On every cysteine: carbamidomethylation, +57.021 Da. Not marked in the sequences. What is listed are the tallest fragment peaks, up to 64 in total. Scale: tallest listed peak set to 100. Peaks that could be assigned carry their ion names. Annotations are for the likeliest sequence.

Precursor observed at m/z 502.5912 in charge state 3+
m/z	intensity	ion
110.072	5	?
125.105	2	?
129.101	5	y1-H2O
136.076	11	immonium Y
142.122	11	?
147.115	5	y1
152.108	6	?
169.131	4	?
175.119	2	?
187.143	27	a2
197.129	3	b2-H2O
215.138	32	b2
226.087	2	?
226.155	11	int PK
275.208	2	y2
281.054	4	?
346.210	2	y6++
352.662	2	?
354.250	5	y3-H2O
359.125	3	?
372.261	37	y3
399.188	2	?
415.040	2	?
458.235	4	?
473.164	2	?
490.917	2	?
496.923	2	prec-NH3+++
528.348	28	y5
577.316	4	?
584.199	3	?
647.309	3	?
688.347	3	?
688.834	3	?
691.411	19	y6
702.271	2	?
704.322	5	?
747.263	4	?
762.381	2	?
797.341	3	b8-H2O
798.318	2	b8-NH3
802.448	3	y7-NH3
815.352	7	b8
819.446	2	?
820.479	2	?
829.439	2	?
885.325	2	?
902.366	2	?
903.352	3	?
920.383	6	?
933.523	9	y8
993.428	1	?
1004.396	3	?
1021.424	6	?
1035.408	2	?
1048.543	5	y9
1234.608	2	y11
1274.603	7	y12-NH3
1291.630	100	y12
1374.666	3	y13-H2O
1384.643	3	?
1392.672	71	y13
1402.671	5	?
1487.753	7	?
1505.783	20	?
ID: LTGGEDNQYGVPKK
Chance of being right: 99%
Precursor mass error: -0.3 ppm
Order not shown by the fragments: G4-E5, N7-Q8, G10-V11

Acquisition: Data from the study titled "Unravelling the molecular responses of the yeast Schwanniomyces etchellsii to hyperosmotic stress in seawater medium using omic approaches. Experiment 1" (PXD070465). Recorded for this sample: organism: Schwanniomyces etchellsii; strain: CECT 11406; material: yeast cells. The protease used was trypsin. Spectra from TripleTOF 6600+.